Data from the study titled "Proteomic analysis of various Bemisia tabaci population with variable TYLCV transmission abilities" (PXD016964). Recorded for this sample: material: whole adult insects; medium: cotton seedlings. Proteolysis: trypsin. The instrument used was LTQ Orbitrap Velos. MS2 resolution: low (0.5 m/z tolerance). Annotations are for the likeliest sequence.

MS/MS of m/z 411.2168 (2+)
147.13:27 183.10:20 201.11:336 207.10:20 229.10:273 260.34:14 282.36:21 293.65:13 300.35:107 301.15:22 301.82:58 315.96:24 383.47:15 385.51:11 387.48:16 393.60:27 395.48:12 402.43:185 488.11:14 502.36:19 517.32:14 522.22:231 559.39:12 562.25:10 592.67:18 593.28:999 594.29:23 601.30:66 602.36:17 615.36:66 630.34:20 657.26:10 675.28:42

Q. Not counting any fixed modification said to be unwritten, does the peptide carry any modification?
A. Yes, report methylthio (MMTS) blocking on C5.

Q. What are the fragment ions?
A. 147.13 [y1], 201.11 [a2], 229.10 [b2], 402.43 [p-H2O^2], 522.22 [y4], 562.25 [b5], 593.28 [y5], 594.29 [y5+i], 675.28 [b6]

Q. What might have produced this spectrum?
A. DLAIC[Methylthio]IK
Probability: 0.98

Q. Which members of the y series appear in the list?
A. y1, y4 and y5.

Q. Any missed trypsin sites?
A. It has none.